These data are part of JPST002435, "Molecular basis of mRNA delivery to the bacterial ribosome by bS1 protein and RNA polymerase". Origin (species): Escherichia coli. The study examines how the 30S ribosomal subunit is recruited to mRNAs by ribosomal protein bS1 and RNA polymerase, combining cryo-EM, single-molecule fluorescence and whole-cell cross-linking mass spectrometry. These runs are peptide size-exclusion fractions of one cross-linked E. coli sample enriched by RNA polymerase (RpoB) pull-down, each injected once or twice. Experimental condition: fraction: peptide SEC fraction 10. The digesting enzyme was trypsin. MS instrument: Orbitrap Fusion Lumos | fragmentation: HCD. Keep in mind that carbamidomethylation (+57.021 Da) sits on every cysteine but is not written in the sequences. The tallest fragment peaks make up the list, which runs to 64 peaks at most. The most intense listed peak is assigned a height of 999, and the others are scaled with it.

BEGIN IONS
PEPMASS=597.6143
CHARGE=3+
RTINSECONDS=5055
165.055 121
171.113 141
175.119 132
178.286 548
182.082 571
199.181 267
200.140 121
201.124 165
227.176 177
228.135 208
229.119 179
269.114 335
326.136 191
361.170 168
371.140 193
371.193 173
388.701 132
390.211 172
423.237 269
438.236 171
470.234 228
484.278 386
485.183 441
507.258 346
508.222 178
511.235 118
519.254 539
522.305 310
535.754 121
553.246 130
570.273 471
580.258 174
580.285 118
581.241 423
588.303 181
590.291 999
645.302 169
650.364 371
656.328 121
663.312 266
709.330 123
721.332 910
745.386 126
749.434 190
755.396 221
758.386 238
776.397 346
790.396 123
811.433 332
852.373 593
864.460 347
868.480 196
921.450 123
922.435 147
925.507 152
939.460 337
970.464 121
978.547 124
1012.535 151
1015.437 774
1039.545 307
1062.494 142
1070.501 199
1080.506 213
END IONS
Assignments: none made
Sequence: no peptide assigned